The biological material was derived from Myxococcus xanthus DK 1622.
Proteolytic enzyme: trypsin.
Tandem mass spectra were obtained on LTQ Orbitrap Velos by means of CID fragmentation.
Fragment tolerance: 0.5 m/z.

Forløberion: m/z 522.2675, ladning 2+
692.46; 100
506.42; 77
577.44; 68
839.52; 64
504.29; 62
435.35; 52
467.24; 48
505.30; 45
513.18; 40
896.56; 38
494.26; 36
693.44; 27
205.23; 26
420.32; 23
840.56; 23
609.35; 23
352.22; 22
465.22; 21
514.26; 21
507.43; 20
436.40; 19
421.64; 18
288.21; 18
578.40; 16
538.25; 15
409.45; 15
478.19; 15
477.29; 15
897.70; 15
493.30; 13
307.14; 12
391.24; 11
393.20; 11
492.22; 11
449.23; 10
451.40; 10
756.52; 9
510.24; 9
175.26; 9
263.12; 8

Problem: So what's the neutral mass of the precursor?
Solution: 1042.520 Da, which is the difference m/z − 1.00728 multiplied by 2.

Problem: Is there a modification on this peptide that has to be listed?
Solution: Modifications to report: none.

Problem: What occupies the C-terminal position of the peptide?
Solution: R (arginine).

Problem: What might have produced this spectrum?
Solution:
  FGFDAAFLR - 0.99

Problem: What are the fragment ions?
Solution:
| m/z | ion |
|---|---|
| 175.26 | y1 |
| 288.21 | y2 |
| 435.35 | y3 |
| 506.42 | y4 |
| 577.44 | y5 |
| 692.46 | y6 |
| 839.52 | y7 |
| 420.32 | y7^2 |
| 896.56 | y8 |
| 205.23 | b2 |
| 352.22 | b3 |
| 467.24 | b4 |
| 538.25 | b5 |
| 609.35 | b6 |
| 756.52 | b7 |
| 449.23 | b4-18 |
| 513.18 | precursor-18^2 |
| 436.40 | y3 13C |
| 507.43 | y4 13C |
| 578.40 | y5 13C |
| 693.44 | y6 13C |
| 840.56 | y7 13C |
| 897.70 | y8 13C |

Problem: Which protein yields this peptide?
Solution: Dipeptidyl-peptidase (MXAN_0870, Q1DDZ2), residues 208 to 216.

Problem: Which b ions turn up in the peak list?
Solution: b2, b3, b4, b5, b6 and b7.

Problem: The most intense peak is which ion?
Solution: The ion observed at m/z 692.46 is y6. It represents the last 6 residues (DAAFLR), charge 1+.

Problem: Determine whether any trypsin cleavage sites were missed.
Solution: Missed sites: 0.